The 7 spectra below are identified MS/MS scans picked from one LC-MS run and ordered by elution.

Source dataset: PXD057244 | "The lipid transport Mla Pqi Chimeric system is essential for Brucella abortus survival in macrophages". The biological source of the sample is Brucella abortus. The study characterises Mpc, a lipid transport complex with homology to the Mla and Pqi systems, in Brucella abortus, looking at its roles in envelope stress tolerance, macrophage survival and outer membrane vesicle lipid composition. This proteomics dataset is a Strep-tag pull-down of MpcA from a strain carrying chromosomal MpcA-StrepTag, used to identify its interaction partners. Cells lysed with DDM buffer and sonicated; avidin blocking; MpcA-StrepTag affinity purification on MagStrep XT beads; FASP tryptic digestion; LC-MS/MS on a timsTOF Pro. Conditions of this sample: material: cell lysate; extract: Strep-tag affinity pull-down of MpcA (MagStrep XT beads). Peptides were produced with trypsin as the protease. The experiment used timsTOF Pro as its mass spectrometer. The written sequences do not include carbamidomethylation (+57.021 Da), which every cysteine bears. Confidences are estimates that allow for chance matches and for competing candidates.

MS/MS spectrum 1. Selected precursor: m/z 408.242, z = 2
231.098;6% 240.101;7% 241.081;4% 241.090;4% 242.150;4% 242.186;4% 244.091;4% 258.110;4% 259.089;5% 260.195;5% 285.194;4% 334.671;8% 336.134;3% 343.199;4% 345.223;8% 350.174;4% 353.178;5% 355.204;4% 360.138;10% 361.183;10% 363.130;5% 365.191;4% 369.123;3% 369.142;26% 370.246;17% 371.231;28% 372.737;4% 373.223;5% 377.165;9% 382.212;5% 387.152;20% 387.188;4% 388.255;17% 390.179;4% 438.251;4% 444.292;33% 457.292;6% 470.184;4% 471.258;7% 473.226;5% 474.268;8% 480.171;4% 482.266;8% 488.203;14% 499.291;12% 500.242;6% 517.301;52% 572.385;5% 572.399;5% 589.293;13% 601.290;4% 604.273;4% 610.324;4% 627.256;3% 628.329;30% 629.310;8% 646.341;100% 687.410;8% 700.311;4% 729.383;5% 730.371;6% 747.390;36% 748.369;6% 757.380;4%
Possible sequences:
1. AGDKVIGR [0.90]
Mods: none
Calculated mass: 814.4661 Da
Cleavages seen: 4 of 7
Identified fragments:
231.098;6%[?] 240.101;7%[?] 241.081;4%[?] 241.090;4%[?] 242.150;4%[?] 242.186;4%[?] 244.091;4%[b3] 258.110;4%[?] 259.089;5%[?] 260.195;5%[?] 285.194;4%[?] 334.671;8%[?] 336.134;3%[?] 343.199;4%[?] 345.223;8%[y3] 350.174;4%[?] 353.178;5%[?] 355.204;4%[?] 360.138;10%[?] 361.183;10%[?] 363.130;5%[?] 365.191;4%[?] 369.123;3%[?] 369.142;26%[?] 370.246;17%[?] 371.231;28%[?] 372.737;4%[?] 373.223;5%[?] 377.165;9%[?] 382.212;5%[?] 387.152;20%[?] 387.188;4%[?] 388.255;17%[?] 390.179;4%[?] 438.251;4%[?] 444.292;33%[y4] 457.292;6%[?] 470.184;4%[?] 471.258;7%[b5] 473.226;5%[?] 474.268;8%[?] 480.171;4%[?] 482.266;8%[?] 488.203;14%[?] 499.291;12%[?] 500.242;6%[?] 517.301;52%[?] 572.385;5%[y5] 572.399;5%[?] 589.293;13%[?] 601.290;4%[?] 604.273;4%[?] 610.324;4%[?] 627.256;3%[?] 628.329;30%[?] 629.310;8%[?] 646.341;100%[?] 687.410;8%[y6] 700.311;4%[?] 729.383;5%[?] 730.371;6%[?] 747.390;36%[?] 748.369;6%[?] 757.380;4%[?]

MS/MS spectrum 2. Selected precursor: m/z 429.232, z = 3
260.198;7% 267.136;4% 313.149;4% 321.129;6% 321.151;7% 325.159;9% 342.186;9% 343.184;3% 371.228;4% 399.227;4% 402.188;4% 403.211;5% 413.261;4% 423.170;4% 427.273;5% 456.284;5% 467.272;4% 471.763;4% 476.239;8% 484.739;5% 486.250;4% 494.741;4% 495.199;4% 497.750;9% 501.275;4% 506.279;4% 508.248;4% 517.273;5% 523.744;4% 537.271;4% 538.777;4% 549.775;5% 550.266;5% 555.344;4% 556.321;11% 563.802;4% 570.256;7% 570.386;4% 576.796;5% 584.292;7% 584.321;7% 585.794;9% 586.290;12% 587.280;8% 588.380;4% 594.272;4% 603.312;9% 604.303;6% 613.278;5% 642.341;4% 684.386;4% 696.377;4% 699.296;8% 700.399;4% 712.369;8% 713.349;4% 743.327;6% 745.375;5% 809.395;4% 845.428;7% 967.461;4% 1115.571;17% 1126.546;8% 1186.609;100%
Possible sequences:
1. VANRLEQHYR [0.99]
Mods: none
Calculated mass: 1284.6687 Da
Cleavages seen: 3 of 9
Identified fragments:
260.198;7%[?] 267.136;4%[?] 313.149;4%[?] 321.129;6%[?] 321.151;7%[?] 325.159;9%[?] 342.186;9%[internal ANR] 343.184;3%[?] 371.228;4%[?] 399.227;4%[?] 402.188;4%[?] 403.211;5%[?] 413.261;4%[?] 423.170;4%[?] 427.273;5%[?] 456.284;5%[?] 467.272;4%[?] 471.763;4%[?] 476.239;8%[?] 484.739;5%[?] 486.250;4%[?] 494.741;4%[?] 495.199;4%[?] 497.750;9%[?] 501.275;4%[?] 506.279;4%[?] 508.248;4%[?] 517.273;5%[?] 523.744;4%[?] 537.271;4%[?] 538.777;4%[?] 549.775;5%[y8-NH3++] 550.266;5%[?] 555.344;4%[?] 556.321;11%[?] 563.802;4%[?] 570.256;7%[?] 570.386;4%[?] 576.796;5%[?] 584.292;7%[?] 584.321;7%[?] 585.794;9%[?] 586.290;12%[?] 587.280;8%[?] 588.380;4%[?] 594.272;4%[?] 603.312;9%[?] 604.303;6%[?] 613.278;5%[?] 642.341;4%[?] 684.386;4%[?] 696.377;4%[?] 699.296;8%[?] 700.399;4%[?] 712.369;8%[?] 713.349;4%[?] 743.327;6%[?] 745.375;5%[?] 809.395;4%[?] 845.428;7%[y6] 967.461;4%[?] 1115.571;17%[y8] 1126.546;8%[?] 1186.609;100%[y9]

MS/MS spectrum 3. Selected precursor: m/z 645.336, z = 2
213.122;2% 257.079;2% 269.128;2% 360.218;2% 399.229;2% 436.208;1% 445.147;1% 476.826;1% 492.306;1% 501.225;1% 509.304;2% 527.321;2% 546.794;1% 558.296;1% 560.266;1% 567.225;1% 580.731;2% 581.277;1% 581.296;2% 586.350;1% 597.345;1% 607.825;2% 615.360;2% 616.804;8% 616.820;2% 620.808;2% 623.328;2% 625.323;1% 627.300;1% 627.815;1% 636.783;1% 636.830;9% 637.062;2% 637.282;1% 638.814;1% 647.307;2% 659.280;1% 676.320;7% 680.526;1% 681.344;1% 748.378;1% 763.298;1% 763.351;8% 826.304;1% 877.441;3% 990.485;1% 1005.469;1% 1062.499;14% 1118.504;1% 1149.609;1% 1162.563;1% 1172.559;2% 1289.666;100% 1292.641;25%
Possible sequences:
1. KVGELSGGMQQR [0.90]
Mods: none
Calculated mass: 1288.6558 Da
Cleavages seen: 5 of 11
Identified fragments:
213.122;2%[?] 257.079;2%[?] 269.128;2%[?] 360.218;2%[?] 399.229;2%[?] 436.208;1%[?] 445.147;1%[?] 476.826;1%[?] 492.306;1%[?] 501.225;1%[?] 509.304;2%[b5-H2O] 527.321;2%[b5] 546.794;1%[?] 558.296;1%[?] 560.266;1%[?] 567.225;1%[?] 580.731;2%[?] 581.277;1%[?] 581.296;2%[y11++] 586.350;1%[?] 597.345;1%[?] 607.825;2%[?] 615.360;2%[?] 616.804;8%[?] 616.820;2%[?] 620.808;2%[?] 623.328;2%[?] 625.323;1%[?] 627.300;1%[?] 627.815;1%[?] 636.783;1%[?] 636.830;9%[precursor-NH3++] 637.062;2%[?] 637.282;1%[?] 638.814;1%[?] 647.307;2%[?] 659.280;1%[?] 676.320;7%[y6] 680.526;1%[?] 681.344;1%[?] 748.378;1%[?] 763.298;1%[?] 763.351;8%[y7] 826.304;1%[?] 877.441;3%[?] 990.485;1%[?] 1005.469;1%[y9] 1062.499;14%[y10] 1118.504;1%[?] 1149.609;1%[?] 1162.563;1%[?] 1172.559;2%[?] 1289.666;100%[precursor] 1292.641;25%[?]

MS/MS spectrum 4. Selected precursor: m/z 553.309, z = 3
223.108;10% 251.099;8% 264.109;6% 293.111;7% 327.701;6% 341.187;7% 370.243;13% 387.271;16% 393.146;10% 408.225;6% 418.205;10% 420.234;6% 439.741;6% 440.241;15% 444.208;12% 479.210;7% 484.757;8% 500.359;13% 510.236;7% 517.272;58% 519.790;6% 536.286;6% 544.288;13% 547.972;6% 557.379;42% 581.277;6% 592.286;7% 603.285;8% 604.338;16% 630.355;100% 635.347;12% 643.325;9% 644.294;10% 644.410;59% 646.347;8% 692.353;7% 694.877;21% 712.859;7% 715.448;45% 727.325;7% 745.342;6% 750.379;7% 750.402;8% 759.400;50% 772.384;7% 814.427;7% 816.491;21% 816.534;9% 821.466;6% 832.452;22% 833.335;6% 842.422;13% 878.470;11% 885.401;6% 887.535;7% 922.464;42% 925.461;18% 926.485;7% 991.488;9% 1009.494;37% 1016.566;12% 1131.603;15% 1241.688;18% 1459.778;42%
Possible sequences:
1. VVAEKDEATASGIIVR [0.99]
Mods: none
Calculated mass: 1656.9046 Da
Cleavages seen: 12 of 15
Identified fragments:
223.108;10%[?] 251.099;8%[?] 264.109;6%[?] 293.111;7%[?] 327.701;6%[?] 341.187;7%[?] 370.243;13%[y3-NH3] 387.271;16%[y3] 393.146;10%[?] 408.225;6%[?] 418.205;10%[?] 420.234;6%[?] 439.741;6%[?] 440.241;15%[?] 444.208;12%[internal AEKD] 479.210;7%[?] 484.757;8%[?] 500.359;13%[y4] 510.236;7%[?] 517.272;58%[?] 519.790;6%[?] 536.286;6%[?] 544.288;13%[?] 547.972;6%[?] 557.379;42%[y5] 581.277;6%[?] 592.286;7%[?] 603.285;8%[?] 604.338;16%[?] 630.355;100%[y12++] 635.347;12%[?] 643.325;9%[?] 644.294;10%[?] 644.410;59%[y6] 646.347;8%[?] 692.353;7%[?] 694.877;21%[y13++] 712.859;7%[?] 715.448;45%[y7] 727.325;7%[?] 745.342;6%[?] 750.379;7%[?] 750.402;8%[?] 759.400;50%[?] 772.384;7%[?] 814.427;7%[a8] 816.491;21%[y8] 816.534;9%[?] 821.466;6%[?] 832.452;22%[?] 833.335;6%[?] 842.422;13%[b8] 878.470;11%[?] 885.401;6%[?] 887.535;7%[y9] 922.464;42%[?] 925.461;18%[b9-H2O] 926.485;7%[?] 991.488;9%[?] 1009.494;37%[?] 1016.566;12%[y10] 1131.603;15%[y11] 1241.688;18%[y12-H2O] 1459.778;42%[y14]

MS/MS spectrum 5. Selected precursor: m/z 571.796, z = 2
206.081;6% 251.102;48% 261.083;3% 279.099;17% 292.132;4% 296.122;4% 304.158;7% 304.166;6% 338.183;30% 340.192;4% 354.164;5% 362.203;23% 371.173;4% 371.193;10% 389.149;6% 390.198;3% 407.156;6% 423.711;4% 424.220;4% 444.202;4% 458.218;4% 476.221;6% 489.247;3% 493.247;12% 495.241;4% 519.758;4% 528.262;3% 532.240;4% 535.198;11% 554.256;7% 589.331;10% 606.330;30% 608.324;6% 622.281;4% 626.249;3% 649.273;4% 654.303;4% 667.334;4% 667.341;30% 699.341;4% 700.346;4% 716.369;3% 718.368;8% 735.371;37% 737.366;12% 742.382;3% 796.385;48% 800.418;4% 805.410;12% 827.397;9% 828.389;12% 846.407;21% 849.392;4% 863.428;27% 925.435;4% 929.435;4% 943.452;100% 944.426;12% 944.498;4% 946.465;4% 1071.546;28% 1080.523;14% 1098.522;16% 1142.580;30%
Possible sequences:
1. AKFELTDYR [0.99]
Mods: none
Calculated mass: 1141.5768 Da
Cleavages seen: 6 of 8
Identified fragments:
206.081;6%[?] 251.102;48%[?] 261.083;3%[?] 279.099;17%[?] 292.132;4%[?] 296.122;4%[?] 304.158;7%[?] 304.166;6%[?] 338.183;30%[y2] 340.192;4%[?] 354.164;5%[?] 362.203;23%[?] 371.173;4%[?] 371.193;10%[?] 389.149;6%[?] 390.198;3%[?] 407.156;6%[?] 423.711;4%[?] 424.220;4%[?] 444.202;4%[?] 458.218;4%[?] 476.221;6%[?] 489.247;3%[?] 493.247;12%[?] 495.241;4%[?] 519.758;4%[?] 528.262;3%[?] 532.240;4%[?] 535.198;11%[?] 554.256;7%[y4] 589.331;10%[b5] 606.330;30%[?] 608.324;6%[?] 622.281;4%[?] 626.249;3%[?] 649.273;4%[?] 654.303;4%[?] 667.334;4%[?] 667.341;30%[y5] 699.341;4%[?] 700.346;4%[?] 716.369;3%[?] 718.368;8%[?] 735.371;37%[?] 737.366;12%[?] 742.382;3%[?] 796.385;48%[y6] 800.418;4%[?] 805.410;12%[b7] 827.397;9%[?] 828.389;12%[?] 846.407;21%[?] 849.392;4%[?] 863.428;27%[?] 925.435;4%[y7-H2O] 929.435;4%[?] 943.452;100%[y7] 944.426;12%[?] 944.498;4%[?] 946.465;4%[?] 1071.546;28%[y8] 1080.523;14%[?] 1098.522;16%[?] 1142.580;30%[precursor]
Another precursor seems to contribute: DYQELMNTK (2+), giving b2 279.099, y3 362.203, b3 407.156, y4 493.247, y5 606.330, y6 735.371, y7 863.428

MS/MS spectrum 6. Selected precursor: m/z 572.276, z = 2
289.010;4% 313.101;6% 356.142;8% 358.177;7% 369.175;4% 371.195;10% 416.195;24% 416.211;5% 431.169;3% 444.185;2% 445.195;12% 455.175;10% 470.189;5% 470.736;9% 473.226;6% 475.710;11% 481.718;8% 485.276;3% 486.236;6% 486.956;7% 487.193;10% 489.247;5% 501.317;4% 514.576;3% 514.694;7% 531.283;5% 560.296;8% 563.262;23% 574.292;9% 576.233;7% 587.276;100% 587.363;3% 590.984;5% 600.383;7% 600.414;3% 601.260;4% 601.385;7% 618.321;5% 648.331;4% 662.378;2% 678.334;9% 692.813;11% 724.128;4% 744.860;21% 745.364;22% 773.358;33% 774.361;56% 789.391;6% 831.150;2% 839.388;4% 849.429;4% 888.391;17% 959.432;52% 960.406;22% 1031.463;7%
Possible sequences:
1. IAADWPDAER [0.90]
Mods: none
Calculated mass: 1142.5356 Da
Cleavages seen: 4 of 9
Identified fragments:
289.010;4%[?] 313.101;6%[?] 356.142;8%[?] 358.177;7%[y3-NH3] 369.175;4%[?] 371.195;10%[b4] 416.195;24%[?] 416.211;5%[?] 431.169;3%[?] 444.185;2%[?] 445.195;12%[?] 455.175;10%[?] 470.189;5%[?] 470.736;9%[?] 473.226;6%[?] 475.710;11%[?] 481.718;8%[?] 485.276;3%[?] 486.236;6%[?] 486.956;7%[?] 487.193;10%[?] 489.247;5%[?] 501.317;4%[?] 514.576;3%[?] 514.694;7%[?] 531.283;5%[?] 560.296;8%[?] 563.262;23%[precursor-H2O++] 574.292;9%[?] 576.233;7%[?] 587.276;100%[y5] 587.363;3%[?] 590.984;5%[?] 600.383;7%[?] 600.414;3%[?] 601.260;4%[?] 601.385;7%[?] 618.321;5%[?] 648.331;4%[?] 662.378;2%[?] 678.334;9%[?] 692.813;11%[?] 724.128;4%[?] 744.860;21%[?] 745.364;22%[?] 773.358;33%[y6] 774.361;56%[?] 789.391;6%[?] 831.150;2%[?] 839.388;4%[?] 849.429;4%[?] 888.391;17%[y7] 959.432;52%[y8] 960.406;22%[?] 1031.463;7%[?]

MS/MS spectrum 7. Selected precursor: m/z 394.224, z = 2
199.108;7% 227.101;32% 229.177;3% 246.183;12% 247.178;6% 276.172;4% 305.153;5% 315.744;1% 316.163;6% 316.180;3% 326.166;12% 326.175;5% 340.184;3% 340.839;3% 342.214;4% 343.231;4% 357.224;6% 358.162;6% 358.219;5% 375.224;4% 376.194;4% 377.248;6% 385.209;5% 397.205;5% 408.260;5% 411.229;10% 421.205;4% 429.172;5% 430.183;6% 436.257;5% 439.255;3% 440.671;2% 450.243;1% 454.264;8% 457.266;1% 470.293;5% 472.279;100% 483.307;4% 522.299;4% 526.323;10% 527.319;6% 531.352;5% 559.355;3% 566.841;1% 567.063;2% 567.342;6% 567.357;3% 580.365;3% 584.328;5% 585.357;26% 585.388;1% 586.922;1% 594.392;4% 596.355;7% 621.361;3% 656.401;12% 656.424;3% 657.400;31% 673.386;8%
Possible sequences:
1. MALPEVK [0.99]
Mods: none
Calculated mass: 786.4310 Da
Cleavages seen: 5 of 6
Identified fragments:
199.108;7%[?] 227.101;32%[?] 229.177;3%[?] 246.183;12%[y2] 247.178;6%[?] 276.172;4%[?] 305.153;5%[?] 315.744;1%[?] 316.163;6%[b3] 316.180;3%[?] 326.166;12%[?] 326.175;5%[?] 340.184;3%[?] 340.839;3%[?] 342.214;4%[?] 343.231;4%[?] 357.224;6%[?] 358.162;6%[?] 358.219;5%[?] 375.224;4%[y3] 376.194;4%[?] 377.248;6%[?] 385.209;5%[?] 397.205;5%[?] 408.260;5%[?] 411.229;10%[?] 421.205;4%[?] 429.172;5%[?] 430.183;6%[?] 436.257;5%[?] 439.255;3%[internal LPEV] 440.671;2%[?] 450.243;1%[?] 454.264;8%[y4-H2O] 457.266;1%[?] 470.293;5%[?] 472.279;100%[y4] 483.307;4%[?] 522.299;4%[?] 526.323;10%[?] 527.319;6%[?] 531.352;5%[?] 559.355;3%[?] 566.841;1%[?] 567.063;2%[?] 567.342;6%[?] 567.357;3%[y5-H2O] 580.365;3%[?] 584.328;5%[?] 585.357;26%[y5] 585.388;1%[?] 586.922;1%[?] 594.392;4%[?] 596.355;7%[?] 621.361;3%[?] 656.401;12%[y6] 656.424;3%[?] 657.400;31%[?] 673.386;8%[?]